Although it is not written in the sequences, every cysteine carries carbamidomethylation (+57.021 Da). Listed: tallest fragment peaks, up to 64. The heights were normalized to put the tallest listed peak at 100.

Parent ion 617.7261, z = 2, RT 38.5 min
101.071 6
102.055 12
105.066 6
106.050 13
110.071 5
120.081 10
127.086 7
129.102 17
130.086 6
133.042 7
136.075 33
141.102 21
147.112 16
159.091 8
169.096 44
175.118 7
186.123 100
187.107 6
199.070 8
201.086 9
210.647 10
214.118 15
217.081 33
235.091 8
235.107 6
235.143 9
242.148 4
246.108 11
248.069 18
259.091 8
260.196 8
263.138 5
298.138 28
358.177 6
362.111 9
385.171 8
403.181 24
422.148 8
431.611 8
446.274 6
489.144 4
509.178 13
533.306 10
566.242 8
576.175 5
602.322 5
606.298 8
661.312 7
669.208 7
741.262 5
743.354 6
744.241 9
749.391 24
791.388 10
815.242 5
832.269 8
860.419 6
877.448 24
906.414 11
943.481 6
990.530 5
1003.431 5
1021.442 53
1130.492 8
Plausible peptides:
* SCNFCYPAES (0.99)
Modifications: only the fixed ones | Molecular formula: C51H71N13O19S2 | Mass error: -4.4 ppm | Backbone bonds with an ion: 7 of 9 | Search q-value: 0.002 | Protein: Uncharacterized protein LOC116308546 (LOC116308546, A0A6P8JEN2) | Measured neutral mass: 1233.438 Da | Cleavage: one end was not made by the enzyme | Order not fixed by the main ion series: S1-C2, P7-A8
Annotation: y1 (106.05), y2 (235.09), y4 (403.18), y5 (566.24), b2 (248.07), b3 (362.11), b4 (509.18), b5 (669.21), b6 (832.27), y2-18 (217.08), y4-18 (385.17), b6-17 (815.24), internal PAE (298.14), internal CNF (422.15), imm. E (102.06), imm. F (120.08), imm. C(cam) (133.04), imm. Y (136.08)

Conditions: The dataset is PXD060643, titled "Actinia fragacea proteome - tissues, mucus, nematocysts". Species: Actinia fragacea. The digestion used trypsin. Fragmentation by HCD; spectra measured on Q Exactive HF.